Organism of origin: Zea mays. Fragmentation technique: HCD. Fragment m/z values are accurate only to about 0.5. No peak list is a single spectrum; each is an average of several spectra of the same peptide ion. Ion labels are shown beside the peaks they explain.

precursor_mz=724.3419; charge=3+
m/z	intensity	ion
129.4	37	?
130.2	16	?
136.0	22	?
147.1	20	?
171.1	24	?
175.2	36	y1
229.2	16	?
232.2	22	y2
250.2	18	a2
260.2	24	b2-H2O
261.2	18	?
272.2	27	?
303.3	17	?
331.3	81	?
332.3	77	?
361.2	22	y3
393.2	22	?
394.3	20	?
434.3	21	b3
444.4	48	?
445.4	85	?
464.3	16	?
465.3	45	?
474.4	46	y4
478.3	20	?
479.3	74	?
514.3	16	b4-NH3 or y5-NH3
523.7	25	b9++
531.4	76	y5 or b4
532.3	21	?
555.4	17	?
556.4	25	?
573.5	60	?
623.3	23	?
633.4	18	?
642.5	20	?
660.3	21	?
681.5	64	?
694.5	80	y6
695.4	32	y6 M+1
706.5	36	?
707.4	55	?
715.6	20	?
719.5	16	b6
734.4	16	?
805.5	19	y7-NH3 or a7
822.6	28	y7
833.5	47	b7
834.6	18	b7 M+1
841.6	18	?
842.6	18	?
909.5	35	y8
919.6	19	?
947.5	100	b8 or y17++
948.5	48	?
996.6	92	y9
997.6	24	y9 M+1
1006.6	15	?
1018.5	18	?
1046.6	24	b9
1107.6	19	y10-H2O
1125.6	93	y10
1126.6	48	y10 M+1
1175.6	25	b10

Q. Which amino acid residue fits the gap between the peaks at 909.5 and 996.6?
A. The gap amounts to 87.1; the matching residue is serine (S) at residue mass 87.0.

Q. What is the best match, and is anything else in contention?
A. NYRPTSNNVESSQYGLEGR (confidence 0.99)

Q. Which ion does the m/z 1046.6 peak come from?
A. m/z 1046.6, ion b9, the first 9 residues (NYRPTSNNV), charge 1+.

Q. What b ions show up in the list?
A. b3, b6, b7, b9 and b10.